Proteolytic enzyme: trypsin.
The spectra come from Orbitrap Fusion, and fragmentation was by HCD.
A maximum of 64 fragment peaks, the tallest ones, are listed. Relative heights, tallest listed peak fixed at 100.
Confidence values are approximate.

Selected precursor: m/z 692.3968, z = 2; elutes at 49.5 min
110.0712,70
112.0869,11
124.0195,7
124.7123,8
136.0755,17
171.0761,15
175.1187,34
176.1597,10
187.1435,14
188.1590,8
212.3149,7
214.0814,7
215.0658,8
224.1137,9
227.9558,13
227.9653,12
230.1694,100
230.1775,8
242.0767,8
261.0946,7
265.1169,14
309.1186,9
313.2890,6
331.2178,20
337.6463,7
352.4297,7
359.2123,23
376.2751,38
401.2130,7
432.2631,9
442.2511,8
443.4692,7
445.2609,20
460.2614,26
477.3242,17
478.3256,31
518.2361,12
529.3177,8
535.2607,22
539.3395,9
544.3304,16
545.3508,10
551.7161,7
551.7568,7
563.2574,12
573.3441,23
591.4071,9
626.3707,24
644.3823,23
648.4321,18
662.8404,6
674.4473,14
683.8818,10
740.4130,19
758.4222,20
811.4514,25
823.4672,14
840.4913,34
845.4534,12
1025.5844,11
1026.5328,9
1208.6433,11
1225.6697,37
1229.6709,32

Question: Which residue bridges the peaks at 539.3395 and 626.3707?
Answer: Here the gap is 87.0312, a match for serine (S) with its residue mass of 87.0320.

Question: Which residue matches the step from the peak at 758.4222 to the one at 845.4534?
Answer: The interval measures 87.0312 and matches serine (S), residue mass 87.0320.

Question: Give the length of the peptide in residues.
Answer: Number of residues: 8.

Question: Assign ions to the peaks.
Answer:
- 376.2751: y_1
- 539.3395: y_2
- 626.3707: y_3
- 740.4130: y_4
- 811.4514: y_5
- 1025.5844: y_7
- 359.2123: b_1
- 460.2614: b_2
- 573.3441: b_3
- 644.3823: b_4
- 758.4222: b_5
- 845.4534: b_6
- 442.2511: b_2-H2O
- 331.2178: a_1
- 432.2631: a_2
- 545.3508: a_3
- 683.8818: precursor-NH3^2+
- 136.0755: imm. Y
- 230.1694: cleaved tag

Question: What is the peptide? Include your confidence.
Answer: [TMT6plex]-ETLANSYK[TMT6plex]
Est. probability: 99%

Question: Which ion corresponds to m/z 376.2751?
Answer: Peak at m/z 376.2751, assigned y_1: the last residue (K), charge 1+.

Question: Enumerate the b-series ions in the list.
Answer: b1, b2, b3, b4, b5 and b6.

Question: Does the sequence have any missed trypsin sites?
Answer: No missed sites.